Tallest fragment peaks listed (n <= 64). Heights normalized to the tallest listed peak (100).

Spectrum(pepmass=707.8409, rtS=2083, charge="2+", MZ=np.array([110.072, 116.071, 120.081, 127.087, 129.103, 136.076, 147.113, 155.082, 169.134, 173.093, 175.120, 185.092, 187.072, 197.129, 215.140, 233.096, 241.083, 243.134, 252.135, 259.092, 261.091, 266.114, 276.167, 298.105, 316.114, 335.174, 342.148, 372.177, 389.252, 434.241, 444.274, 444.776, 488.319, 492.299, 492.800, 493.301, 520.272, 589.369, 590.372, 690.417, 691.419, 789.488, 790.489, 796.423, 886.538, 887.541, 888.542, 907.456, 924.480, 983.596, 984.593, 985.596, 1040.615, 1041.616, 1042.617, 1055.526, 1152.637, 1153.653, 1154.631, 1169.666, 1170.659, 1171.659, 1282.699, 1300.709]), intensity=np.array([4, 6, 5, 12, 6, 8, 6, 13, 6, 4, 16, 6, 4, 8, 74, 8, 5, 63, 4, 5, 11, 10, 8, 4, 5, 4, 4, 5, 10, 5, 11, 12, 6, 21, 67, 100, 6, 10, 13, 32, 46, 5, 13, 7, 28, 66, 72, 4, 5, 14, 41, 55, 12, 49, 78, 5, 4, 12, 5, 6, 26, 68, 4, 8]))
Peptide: EMVMQYINTASK, probability 90%
Theoretical neutral mass: 1413.6632 Da; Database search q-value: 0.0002; Taxon: Homo sapiens; Measured neutral mass: 1413.667 Da; Residues the ladder does not order: E1-M2, Y6-I7, N8-S11
Peak assignments: 129.103: y1-H2O+ | 136.076: imm Y | 147.113: y1+ | 233.096: a2+ | 261.091: b2+ | 342.148: b3-H2O+ | 520.272: y5+ | 796.423: y7+ | 907.456: y8-NH3+ | 924.480: y8+ | 1055.526: y9+
Further peaks fit a co-eluting peptide: LEEGPPVTTVLTR (2+), giving 175.120: y1+ | 243.134: b2+ | 276.167: y2+ | 372.177: b3+ | 389.252: y3+ | 488.319: y4+ | 589.369: y5+ | 690.417: y6+ | 789.488: y7+ | 886.538: y8+ | 983.596: y9+ | 1040.615: y10+

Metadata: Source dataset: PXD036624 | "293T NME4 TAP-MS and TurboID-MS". Sample origin: Homo sapiens. Sample details: strain: HEK293T; material: cells; treatment: bait: NME4. Digestion was done with trypsin. Data were collected with HCD fragmentation on Q Exactive HF.